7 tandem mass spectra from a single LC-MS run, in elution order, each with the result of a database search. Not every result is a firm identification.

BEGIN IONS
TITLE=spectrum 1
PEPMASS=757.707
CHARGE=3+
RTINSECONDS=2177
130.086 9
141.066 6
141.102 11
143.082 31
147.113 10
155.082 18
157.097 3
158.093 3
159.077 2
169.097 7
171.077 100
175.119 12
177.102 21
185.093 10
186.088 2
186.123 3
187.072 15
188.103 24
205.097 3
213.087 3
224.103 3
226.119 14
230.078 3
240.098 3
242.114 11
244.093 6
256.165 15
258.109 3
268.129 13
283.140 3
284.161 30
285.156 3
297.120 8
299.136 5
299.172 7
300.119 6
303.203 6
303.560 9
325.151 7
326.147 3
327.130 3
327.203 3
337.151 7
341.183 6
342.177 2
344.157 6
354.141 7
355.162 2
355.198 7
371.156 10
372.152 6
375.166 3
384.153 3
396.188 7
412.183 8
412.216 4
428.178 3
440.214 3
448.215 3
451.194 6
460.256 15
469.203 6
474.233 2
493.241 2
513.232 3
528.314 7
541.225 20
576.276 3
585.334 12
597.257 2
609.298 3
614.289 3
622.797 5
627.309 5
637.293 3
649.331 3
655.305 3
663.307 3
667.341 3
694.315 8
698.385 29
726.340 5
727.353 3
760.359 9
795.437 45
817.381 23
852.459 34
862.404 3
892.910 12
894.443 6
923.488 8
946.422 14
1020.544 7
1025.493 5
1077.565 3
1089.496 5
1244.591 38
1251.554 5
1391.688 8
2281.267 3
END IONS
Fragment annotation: [(147.113, "y1"), (303.203, "y3"), (528.314, "y5"), (585.334, "y6"), (698.385, "y7"), (795.437, "y8"), (852.459, "y9"), (923.488, "y10"), (1020.544, "y11"), (1077.565, "y12"), (1391.688, "y16"), (187.072, "b2"), (244.093, "b3"), (372.152, "b5"), (655.305, "b8"), (726.340, "b9"), (1251.554, "b16"), (130.086, "y1-NH3"), (341.183, "y7-NH3^2"), (354.141, "b5-H2O"), (637.293, "b8-H2O"), (862.404, "b11-H2O"), (1089.496, "b14-H2O"), (159.077, "a2"), (344.157, "a5"), (627.309, "a8"), (186.088, "int GGA"), (226.119, "int AGP"), (242.114, "int GAP[Oxidation]"), (268.129, "int GPP[Oxidation]"), (283.140, "int GPQ"), (284.161, "int P[Oxidation]GI"), (285.156, "int QGV"), (299.136, "int GGAP[Oxidation]"), (299.172, "int GIAG"), (325.151, "int GPP[Oxidation]G"), (355.198, "int AP[Oxidation]GI"), (396.188, "int P[Oxidation]GPQ"), (412.183, "int PP[Oxidation]GGS"), (412.216, "int P[Oxidation]GIAG"), (469.203, "int PP[Oxidation]GGSG"), (493.241, "int PP[Oxidation]GPQ")]
Best candidate: GEGGAP[Oxidation]GIAGPP[Oxidation]GGSGPAGPP[Oxidation]GPQGVK
Confidence: about even

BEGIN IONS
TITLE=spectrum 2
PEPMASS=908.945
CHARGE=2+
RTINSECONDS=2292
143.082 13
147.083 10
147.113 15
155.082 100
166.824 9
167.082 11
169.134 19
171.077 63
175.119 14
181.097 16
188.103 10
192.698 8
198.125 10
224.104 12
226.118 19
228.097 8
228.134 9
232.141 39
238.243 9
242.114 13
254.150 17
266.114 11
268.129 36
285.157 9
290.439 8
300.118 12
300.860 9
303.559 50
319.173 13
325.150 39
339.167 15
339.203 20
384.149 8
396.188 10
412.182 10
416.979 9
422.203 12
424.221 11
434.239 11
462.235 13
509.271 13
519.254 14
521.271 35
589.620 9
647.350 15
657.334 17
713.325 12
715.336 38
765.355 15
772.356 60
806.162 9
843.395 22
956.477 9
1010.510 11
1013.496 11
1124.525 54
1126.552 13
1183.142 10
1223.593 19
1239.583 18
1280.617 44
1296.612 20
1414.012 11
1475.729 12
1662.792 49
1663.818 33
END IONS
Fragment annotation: [(175.119, "y1"), (232.141, "y2"), (319.173, "y3"), (715.336, "y7"), (772.356, "y8"), (843.395, "y9"), (956.477, "y10"), (1013.496, "y11"), (1126.552, "y12"), (1239.583, "y13"), (1296.612, "y14"), (1662.792, "y18"), (155.082, "b2"), (268.129, "b3"), (325.150, "b4"), (422.203, "b5"), (521.271, "b6"), (1475.729, "y16-NH3"), (143.082, "int P[Oxidation]G-CO"), (171.077, "int P[Oxidation]G"), (226.118, "int AGP"), (254.150, "int GPV"), (300.118, "int P[Oxidation]GE"), (339.167, "int AGPP[Oxidation]"), (339.203, "int LAGP"), (424.221, "int P[Oxidation]GPVG"), (509.271, "int P[Oxidation]GLAGP")]
Best candidate: GPP[Oxidation]GPVGP[Oxidation]P[Oxidation]GLAGPP[Oxidation]GESGR
Confidence: about even
Next best: GPP[Oxidation]GP[Oxidation]VGPP[Oxidation]GLAGPP[Oxidation]GESGR - less likely
Positional isomers that this scan does not fully resolve.

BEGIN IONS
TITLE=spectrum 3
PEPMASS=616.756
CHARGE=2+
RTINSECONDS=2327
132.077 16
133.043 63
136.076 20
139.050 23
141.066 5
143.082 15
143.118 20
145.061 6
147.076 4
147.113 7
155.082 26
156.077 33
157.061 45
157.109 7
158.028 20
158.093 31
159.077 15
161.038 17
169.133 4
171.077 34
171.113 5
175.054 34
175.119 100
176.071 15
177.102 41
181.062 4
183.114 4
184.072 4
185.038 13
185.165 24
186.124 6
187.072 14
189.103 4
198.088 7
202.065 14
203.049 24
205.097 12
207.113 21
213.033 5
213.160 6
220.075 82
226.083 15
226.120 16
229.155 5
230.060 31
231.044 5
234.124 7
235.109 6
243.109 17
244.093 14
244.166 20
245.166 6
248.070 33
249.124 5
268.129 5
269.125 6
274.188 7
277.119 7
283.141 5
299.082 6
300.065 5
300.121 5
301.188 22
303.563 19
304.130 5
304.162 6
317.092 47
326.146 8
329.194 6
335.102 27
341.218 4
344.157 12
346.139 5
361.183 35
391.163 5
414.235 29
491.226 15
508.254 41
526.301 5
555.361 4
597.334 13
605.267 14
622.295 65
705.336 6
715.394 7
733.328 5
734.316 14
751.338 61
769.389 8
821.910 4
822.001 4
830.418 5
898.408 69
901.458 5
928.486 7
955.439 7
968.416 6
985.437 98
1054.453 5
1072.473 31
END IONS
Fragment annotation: [(175.119, "y1"), (304.162, "y2"), (361.183, "y3"), (508.254, "y4"), (622.295, "y5"), (751.338, "y6"), (898.408, "y7"), (985.437, "y8"), (1072.473, "y9"), (248.070, "b2"), (335.102, "b3"), (157.109, "y1-H2O"), (158.093, "y1-NH3"), (344.157, "y3-NH3"), (491.226, "y4-NH3"), (605.267, "y5-NH3"), (733.328, "y6-H2O"), (734.316, "y6-NH3"), (968.416, "y8-NH3"), (1054.453, "y9-H2O"), (230.060, "b2-H2O"), (317.092, "b3-H2O"), (133.043, "a1"), (220.075, "a2"), (159.077, "int GE-CO"), (177.102, "int FG-CO"), (187.072, "int GE"), (205.097, "int FG"), (207.113, "int SF-CO"), (235.109, "int SF"), (244.093, "int Q[Deamidated]N"), (249.124, "int FQ[Deamidated]-CO"), (277.119, "int FQ[Deamidated]"), (391.163, "int FQ[Deamidated]N")]
Best candidate: C[Carbamidomethyl]SSFQ[Deamidated]NFGER
Confidence: almost certain
Modifications: carbamidomethylation on C1 and deamidation on Q5
Formula: C51H73N15O19S
Backbone bonds with an ion: 9 of 9

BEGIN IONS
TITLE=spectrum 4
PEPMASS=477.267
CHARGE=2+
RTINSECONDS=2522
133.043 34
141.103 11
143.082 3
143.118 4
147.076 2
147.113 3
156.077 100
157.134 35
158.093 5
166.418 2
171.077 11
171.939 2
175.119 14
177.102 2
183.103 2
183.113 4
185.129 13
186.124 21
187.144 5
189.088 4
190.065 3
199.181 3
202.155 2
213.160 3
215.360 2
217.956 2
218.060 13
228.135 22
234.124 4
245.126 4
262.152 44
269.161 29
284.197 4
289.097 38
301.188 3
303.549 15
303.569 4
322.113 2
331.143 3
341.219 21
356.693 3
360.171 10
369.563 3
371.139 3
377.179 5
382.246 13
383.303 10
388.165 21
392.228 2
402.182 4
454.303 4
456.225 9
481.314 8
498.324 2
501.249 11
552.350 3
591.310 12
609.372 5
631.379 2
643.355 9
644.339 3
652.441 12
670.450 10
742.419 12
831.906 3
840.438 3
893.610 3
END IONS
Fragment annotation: [(156.077, "y1"), (269.161, "y2"), (382.246, "y3"), (481.314, "y4"), (552.350, "y5"), (609.372, "y6"), (840.438, "y8"), (185.129, "b2"), (402.182, "b4"), (157.134, "a2"), (228.135, "int GAV"), (284.197, "int AVL"), (289.097, "int AC[Carbamidomethyl]G"), (341.219, "int GAVL"), (388.165, "int C[Carbamidomethyl]GAV"), (133.043, "imm. C(cam)")]
Best candidate: LAC[Carbamidomethyl]GAVLIH
Confidence: almost certain
Modifications: carbamidomethylation on C3
Formula: C42H72N12O11S
Backbone bonds with an ion: 8 of 8

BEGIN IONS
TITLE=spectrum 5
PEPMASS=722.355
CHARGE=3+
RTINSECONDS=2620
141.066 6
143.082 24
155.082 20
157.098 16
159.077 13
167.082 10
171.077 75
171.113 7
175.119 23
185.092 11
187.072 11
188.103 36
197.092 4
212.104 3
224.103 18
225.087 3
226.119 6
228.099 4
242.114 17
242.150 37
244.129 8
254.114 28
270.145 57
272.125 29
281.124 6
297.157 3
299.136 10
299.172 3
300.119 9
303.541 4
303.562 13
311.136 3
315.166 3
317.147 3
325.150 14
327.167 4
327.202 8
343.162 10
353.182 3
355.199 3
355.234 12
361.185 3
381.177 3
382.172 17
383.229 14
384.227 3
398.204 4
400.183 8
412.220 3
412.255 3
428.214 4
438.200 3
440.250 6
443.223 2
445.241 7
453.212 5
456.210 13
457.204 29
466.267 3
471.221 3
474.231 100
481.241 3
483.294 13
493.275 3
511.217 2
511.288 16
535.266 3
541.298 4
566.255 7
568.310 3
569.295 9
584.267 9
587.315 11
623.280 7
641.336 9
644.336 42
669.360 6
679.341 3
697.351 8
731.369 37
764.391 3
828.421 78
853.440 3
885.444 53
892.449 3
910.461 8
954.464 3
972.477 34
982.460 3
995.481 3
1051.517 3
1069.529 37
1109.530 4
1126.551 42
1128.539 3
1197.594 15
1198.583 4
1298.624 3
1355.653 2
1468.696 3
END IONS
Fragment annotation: [(175.119, "y1"), (361.185, "y3"), (474.231, "y4"), (587.315, "y5"), (644.336, "y6"), (731.369, "y7"), (828.421, "y8"), (885.444, "y9"), (443.223, "y9^2"), (972.477, "y10"), (1069.529, "y11"), (535.266, "y11^2"), (1126.551, "y12"), (1197.594, "y13"), (1298.624, "y14"), (1355.653, "y15"), (1468.696, "y16"), (187.072, "b2"), (300.119, "b3"), (456.210, "b5"), (569.295, "b6"), (697.351, "b8"), (457.204, "y4-NH3"), (954.464, "y10-H2O"), (1051.517, "y11-H2O"), (1109.530, "y12-NH3"), (438.200, "b5-H2O"), (679.341, "b8-H2O"), (159.077, "a2"), (272.125, "a3"), (428.214, "a5"), (541.298, "a6"), (669.360, "a8"), (143.082, "int P[Oxidation]G-CO"), (155.082, "int GP"), (157.098, "int GV"), (171.077, "int P[Oxidation]G"), (171.113, "int LG"), (185.092, "int AP[Oxidation]"), (226.119, "int AGP"), (242.114, "int GAP[Oxidation]"), (242.150, "int LGA"), (270.145, "int P[Oxidation]GV"), (299.136, "int GAP[Oxidation]G"), (327.167, "int TAGP"), (327.202, "int GVLG"), (343.162, "int AP[Oxidation]GT"), (355.199, "int LGAP[Oxidation]"), (383.229, "int P[Oxidation]GVL"), (400.183, "int P[Oxidation]GTAG"), (440.250, "int P[Oxidation]GVLG"), (511.288, "int P[Oxidation]GVLGA")]
Best candidate: GEP[Oxidation]GVLGAP[Oxidation]GTAGPSGPSGLP[Oxidation]GER
Confidence: highly likely
Modifications: oxidation on P3, oxidation on P9 and oxidation on P21
Formula: C90H145N27O35
Backbone bonds with an ion: 19 of 23

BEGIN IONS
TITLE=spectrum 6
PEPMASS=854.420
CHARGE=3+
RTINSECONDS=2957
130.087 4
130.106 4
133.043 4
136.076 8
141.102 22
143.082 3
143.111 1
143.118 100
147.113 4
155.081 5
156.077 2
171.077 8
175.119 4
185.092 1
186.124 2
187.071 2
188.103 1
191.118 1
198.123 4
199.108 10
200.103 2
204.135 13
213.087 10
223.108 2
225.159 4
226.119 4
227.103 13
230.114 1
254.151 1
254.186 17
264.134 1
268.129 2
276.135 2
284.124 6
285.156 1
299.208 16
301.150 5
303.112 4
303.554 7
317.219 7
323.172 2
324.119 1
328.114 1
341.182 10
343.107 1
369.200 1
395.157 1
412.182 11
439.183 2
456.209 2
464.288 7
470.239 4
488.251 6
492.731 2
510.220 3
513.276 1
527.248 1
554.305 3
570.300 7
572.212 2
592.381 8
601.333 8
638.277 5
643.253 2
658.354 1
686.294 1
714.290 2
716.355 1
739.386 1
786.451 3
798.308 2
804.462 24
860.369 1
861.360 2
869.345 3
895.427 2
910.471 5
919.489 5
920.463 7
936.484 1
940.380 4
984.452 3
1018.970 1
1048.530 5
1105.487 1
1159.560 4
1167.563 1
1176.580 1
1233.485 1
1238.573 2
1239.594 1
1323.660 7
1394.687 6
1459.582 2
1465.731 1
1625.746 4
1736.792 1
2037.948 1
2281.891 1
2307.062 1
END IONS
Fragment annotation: [(147.113, "y1"), (204.135, "y2"), (317.219, "y3"), (464.288, "y4"), (592.381, "y5"), (804.462, "y7"), (919.489, "y8"), (1048.530, "y9"), (1176.580, "y10"), (1323.660, "y11"), (1394.687, "y12"), (1465.731, "y13"), (1625.746, "y14"), (1018.970, "y18^2"), (299.208, "b2"), (369.200, "b6^2"), (936.484, "b8"), (1238.573, "b11"), (130.087, "y1-NH3"), (186.124, "y2-H2O"), (786.451, "y7-H2O"), (1159.560, "y10-NH3"), (1736.792, "y15-NH3"), (141.102, "b2-H2O^2"), (254.151, "b4-H2O^2"), (143.118, "a1"), (143.082, "int AA"), (185.092, "int PD-CO"), (187.071, "int DA"), (199.108, "int PE-CO"), (200.103, "int AQ"), (213.087, "int PD"), (227.103, "int PE"), (276.135, "int FQ"), (284.124, "int PDA"), (303.112, "int C[Carbamidomethyl]AA"), (328.114, "int DPD"), (341.182, "int PDK"), (412.182, "int PDAQ"), (439.183, "int PEPD"), (456.209, "int DPDK"), (488.251, "int PDKF"), (510.220, "int PEPDA"), (572.212, "int PDAQC[Carbamidomethyl]"), (601.333, "int PDKFL"), (638.277, "int PEPDAQ"), (643.253, "int PDAQC[Carbamidomethyl]A"), (658.354, "int PDKFLG"), (133.043, "imm. C(cam)")]
Best candidate: [Carbamidomethyl]-LKPEPDAQC[Carbamidomethyl]AAFQEDPDKFLGK
Confidence: more likely than not

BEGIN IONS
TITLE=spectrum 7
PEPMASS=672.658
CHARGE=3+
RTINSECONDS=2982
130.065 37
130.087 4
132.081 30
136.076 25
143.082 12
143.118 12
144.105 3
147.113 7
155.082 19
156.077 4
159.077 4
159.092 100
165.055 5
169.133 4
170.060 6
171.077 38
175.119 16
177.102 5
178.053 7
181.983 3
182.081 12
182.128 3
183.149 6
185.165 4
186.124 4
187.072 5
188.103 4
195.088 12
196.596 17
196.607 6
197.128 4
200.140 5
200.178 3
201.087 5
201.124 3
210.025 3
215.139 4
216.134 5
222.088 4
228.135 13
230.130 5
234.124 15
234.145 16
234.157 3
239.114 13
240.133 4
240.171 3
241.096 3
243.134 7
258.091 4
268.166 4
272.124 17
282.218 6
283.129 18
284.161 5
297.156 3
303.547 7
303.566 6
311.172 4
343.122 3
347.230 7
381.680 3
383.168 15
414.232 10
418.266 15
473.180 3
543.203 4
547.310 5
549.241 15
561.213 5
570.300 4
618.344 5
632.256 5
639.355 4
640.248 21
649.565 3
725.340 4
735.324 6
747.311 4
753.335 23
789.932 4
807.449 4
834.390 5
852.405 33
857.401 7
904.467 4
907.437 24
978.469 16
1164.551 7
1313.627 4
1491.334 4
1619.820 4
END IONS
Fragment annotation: [(147.113, "y1"), (234.145, "y2"), (347.230, "y3"), (418.266, "y4"), (547.310, "y5"), (618.344, "y6"), (907.437, "y9"), (978.469, "y10"), (1164.551, "y11"), (239.114, "b2"), (383.168, "b4"), (640.248, "b6"), (753.335, "b7"), (852.405, "b8"), (735.324, "b14^2"), (130.087, "y1-NH3"), (216.134, "y2-H2O"), (201.124, "y4-NH3^2"), (834.390, "b8-H2O"), (725.340, "a7"), (272.124, "int AEA"), (159.092, "imm. W")]
Best candidate: THGSPC[Carbamidomethyl]LVWASSDAEALSK
Confidence: almost certain
Modifications: carbamidomethylation on C6
Formula: C86H134N24O30S
Backbone bonds with an ion: 13 of 18

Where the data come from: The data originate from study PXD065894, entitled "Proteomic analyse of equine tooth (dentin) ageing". Organism of origin: Equus caballus. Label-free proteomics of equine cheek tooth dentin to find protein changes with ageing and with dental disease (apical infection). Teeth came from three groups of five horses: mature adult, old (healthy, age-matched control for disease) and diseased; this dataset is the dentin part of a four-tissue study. Sample conditions: material: dentin. Proteins were proteolysed with trypsin. The experiment used Q Exactive HF as its mass spectrometer.